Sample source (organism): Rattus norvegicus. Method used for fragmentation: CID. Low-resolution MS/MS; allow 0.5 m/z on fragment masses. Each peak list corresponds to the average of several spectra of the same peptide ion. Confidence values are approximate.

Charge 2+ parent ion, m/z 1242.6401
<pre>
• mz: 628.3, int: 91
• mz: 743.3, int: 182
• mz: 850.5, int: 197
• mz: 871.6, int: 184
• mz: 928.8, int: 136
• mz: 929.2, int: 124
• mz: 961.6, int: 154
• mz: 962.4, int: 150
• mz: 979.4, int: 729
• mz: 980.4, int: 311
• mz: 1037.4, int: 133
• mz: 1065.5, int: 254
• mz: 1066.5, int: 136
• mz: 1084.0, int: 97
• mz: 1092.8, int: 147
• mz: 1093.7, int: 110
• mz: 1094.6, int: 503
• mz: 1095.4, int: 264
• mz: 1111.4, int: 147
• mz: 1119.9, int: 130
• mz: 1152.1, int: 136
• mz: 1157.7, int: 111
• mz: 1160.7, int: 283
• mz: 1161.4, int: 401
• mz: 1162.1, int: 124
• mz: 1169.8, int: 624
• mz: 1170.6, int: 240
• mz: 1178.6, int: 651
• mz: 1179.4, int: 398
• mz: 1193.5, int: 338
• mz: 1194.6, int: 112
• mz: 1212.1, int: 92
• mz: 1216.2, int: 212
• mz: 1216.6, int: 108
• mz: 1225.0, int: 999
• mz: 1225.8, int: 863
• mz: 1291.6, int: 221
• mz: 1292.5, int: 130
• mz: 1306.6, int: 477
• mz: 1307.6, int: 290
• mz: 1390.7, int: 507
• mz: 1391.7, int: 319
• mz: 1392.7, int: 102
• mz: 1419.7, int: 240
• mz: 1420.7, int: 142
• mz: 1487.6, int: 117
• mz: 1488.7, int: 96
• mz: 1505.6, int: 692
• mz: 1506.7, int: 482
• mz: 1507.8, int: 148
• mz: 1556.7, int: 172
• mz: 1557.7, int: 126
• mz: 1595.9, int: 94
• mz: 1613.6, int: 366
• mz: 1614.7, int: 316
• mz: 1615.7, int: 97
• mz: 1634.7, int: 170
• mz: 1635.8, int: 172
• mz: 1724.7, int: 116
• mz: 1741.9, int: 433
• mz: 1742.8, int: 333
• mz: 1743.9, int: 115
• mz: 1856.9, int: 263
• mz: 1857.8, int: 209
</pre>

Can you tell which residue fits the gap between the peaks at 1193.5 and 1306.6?
Gap 113.1: leucine or isoleucine (L/I), residue mass 113.1.

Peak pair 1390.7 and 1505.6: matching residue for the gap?
Measured gap 114.9 versus residue mass 115.0: a match to aspartate (D).

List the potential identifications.
LGIQTDDKGHILVDEFQNTNVK - 99%

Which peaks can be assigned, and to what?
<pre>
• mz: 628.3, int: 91 b6
• mz: 743.3, int: 182 b7
• mz: 850.5, int: 197 y7
• mz: 871.6, int: 184 y15++
• mz: 928.8, int: 136 ?
• mz: 929.2, int: 124 y16++
• mz: 961.6, int: 154 ?
• mz: 962.4, int: 150 ?
• mz: 979.4, int: 729 y8
• mz: 980.4, int: 311 y8 iso1
• mz: 1037.4, int: 133 a10 or y18++
• mz: 1065.5, int: 254 b10
• mz: 1066.5, int: 136 b10 iso1
• mz: 1084.0, int: 97 ?
• mz: 1092.8, int: 147 ?
• mz: 1093.7, int: 110 ?
• mz: 1094.6, int: 503 y9
• mz: 1095.4, int: 264 y9 iso1
• mz: 1111.4, int: 147 ?
• mz: 1119.9, int: 130 ?
• mz: 1152.1, int: 136 ?
• mz: 1157.7, int: 111 y20++
• mz: 1160.7, int: 283 ?
• mz: 1161.4, int: 401 ?
• mz: 1162.1, int: 124 ?
• mz: 1169.8, int: 624 b21++
• mz: 1170.6, int: 240 ?
• mz: 1178.6, int: 651 b11
• mz: 1179.4, int: 398 b11 iso1
• mz: 1193.5, int: 338 y10
• mz: 1194.6, int: 112 y10 iso1
• mz: 1212.1, int: 92 ?
• mz: 1216.2, int: 212 ?
• mz: 1216.6, int: 108 ?
• mz: 1225.0, int: 999 ?
• mz: 1225.8, int: 863 ?
• mz: 1291.6, int: 221 b12
• mz: 1292.5, int: 130 b12 iso1
• mz: 1306.6, int: 477 y11
• mz: 1307.6, int: 290 y11 iso1
• mz: 1390.7, int: 507 b13
• mz: 1391.7, int: 319 b13 iso1
• mz: 1392.7, int: 102 ?
• mz: 1419.7, int: 240 y12
• mz: 1420.7, int: 142 y12 iso1
• mz: 1487.6, int: 117 ?
• mz: 1488.7, int: 96 ?
• mz: 1505.6, int: 692 b14
• mz: 1506.7, int: 482 b14 iso1
• mz: 1507.8, int: 148 ?
• mz: 1556.7, int: 172 y13
• mz: 1557.7, int: 126 y13 iso1
• mz: 1595.9, int: 94 ?
• mz: 1613.6, int: 366 y14
• mz: 1614.7, int: 316 y14 iso1
• mz: 1615.7, int: 97 ?
• mz: 1634.7, int: 170 b15
• mz: 1635.8, int: 172 b15 iso1
• mz: 1724.7, int: 116 ?
• mz: 1741.9, int: 433 y15
• mz: 1742.8, int: 333 y15 iso1
• mz: 1743.9, int: 115 ?
• mz: 1856.9, int: 263 y16
• mz: 1857.8, int: 209 y16 iso1
</pre>